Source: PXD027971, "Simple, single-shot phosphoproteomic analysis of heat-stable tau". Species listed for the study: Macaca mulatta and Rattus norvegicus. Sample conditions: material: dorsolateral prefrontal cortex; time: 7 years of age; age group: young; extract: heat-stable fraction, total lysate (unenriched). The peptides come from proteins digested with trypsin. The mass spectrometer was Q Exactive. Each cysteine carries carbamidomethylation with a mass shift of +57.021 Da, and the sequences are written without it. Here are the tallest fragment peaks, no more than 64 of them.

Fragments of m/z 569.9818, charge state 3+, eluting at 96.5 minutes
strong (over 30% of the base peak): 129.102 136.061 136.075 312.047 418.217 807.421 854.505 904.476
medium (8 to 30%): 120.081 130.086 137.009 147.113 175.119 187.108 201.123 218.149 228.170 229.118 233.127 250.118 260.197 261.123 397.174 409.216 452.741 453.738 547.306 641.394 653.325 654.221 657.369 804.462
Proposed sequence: VKVTVNYPPYISEAK (99%)
Elemental formula: C80H126N18O23
Bonds covered: 7 of 14
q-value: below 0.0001
Interpreted peaks: 807.421 y7, 136.075 imm Y, 129.102 y1-18, 904.476 y8, 201.123 y2-17, 452.741 y8^2, 147.113 y1, 218.149 y2, 228.170 b2, 261.123 YP internal, 547.306 y5, 804.462 b7, 130.086 y1-17, 641.394 b6, 233.127 YP-28 internal